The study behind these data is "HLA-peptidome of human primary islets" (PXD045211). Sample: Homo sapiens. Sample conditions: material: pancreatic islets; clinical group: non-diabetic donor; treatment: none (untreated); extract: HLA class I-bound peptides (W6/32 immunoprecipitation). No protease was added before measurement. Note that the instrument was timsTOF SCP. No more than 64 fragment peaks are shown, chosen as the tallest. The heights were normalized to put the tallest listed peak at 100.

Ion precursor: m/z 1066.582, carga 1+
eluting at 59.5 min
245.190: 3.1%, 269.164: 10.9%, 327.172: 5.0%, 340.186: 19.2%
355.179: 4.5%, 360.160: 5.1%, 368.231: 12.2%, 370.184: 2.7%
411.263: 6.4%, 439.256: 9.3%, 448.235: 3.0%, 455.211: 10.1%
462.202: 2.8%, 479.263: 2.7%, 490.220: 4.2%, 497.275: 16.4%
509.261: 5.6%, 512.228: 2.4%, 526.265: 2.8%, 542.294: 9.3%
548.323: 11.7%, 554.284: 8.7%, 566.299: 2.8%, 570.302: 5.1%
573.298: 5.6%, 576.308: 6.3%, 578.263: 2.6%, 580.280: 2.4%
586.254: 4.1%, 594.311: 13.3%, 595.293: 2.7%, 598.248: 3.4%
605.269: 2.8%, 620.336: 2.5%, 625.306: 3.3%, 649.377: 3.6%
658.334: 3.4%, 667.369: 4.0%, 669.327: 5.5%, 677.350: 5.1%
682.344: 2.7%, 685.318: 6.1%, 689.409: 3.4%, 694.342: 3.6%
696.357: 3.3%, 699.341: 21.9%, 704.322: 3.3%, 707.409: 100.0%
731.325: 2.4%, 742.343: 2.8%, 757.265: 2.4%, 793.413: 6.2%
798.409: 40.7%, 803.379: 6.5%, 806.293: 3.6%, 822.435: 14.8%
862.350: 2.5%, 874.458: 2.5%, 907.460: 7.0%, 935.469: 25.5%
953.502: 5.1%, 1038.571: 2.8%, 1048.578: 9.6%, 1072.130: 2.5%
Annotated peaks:
- y6, 707.409
- b7, 798.409
- b8, 935.469
- b6, 699.341
- PLE internal, 340.186
- y4, 497.275
- y7, 822.435
- y3, 368.231
- y2, 269.164
- DPLE internal, 455.211
- LDPL internal, 439.256
- PLEVH internal, 576.308
- b3, 360.160
- b5, 570.302
- y6-H2O, 689.409
- y4-H2O, 479.263
First choice: MLDPLEVHL
Match probability: 99%
Molecular formula: C48H79N11O14S | Matched intensity: 59% | Cleavages seen: 6 of 8 | Organism: Homo sapiens | Observed mass: 1065.575 Da